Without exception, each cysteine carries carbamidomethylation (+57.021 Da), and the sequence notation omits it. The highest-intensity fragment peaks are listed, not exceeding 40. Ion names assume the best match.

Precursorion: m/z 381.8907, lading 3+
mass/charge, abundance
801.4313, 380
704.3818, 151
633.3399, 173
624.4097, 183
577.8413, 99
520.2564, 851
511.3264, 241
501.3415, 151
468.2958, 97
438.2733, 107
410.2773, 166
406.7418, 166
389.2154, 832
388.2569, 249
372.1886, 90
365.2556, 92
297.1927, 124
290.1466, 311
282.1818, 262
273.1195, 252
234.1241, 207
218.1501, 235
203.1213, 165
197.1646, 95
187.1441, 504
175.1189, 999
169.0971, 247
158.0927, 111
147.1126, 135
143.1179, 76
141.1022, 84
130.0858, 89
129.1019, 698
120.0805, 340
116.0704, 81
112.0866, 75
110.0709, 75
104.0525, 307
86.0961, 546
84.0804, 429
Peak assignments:
Imm-K-NH3	84.0804
Imm-L/I	86.0961
Imm-M	104.0525
Imm-R-NH3	112.0866
internal PA-CO	141.1022
y1-NH3	158.0927
internal PA	169.0971
y1	175.1189
a2	187.1441
y2-NH3	273.1195
internal PAL	282.1818
y2	290.1466
internal KPA	297.1927
y3-NH3	372.1886
y3	389.2154
internal LKPA	410.2773
b5	511.3264
y4	520.2564
b6	624.4097
y5	633.3399
y6	704.3818
y7	801.4313
Peptide candidates:
* TLKPALMVDR [very high]
Chemical formula: C50H90N14O14S
Error: +1.8 ppm
Cleavages seen: 7 of 9
Order taken from the database: T1-K3

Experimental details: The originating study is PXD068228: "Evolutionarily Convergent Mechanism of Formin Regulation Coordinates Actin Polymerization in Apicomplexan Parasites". Derived from Toxoplasma gondii ME49. Sample details: strain: ME49; extract: in-gel tryptic digest. Proteolysis was carried out with trypsin. Data acquired on Orbitrap Eclipse.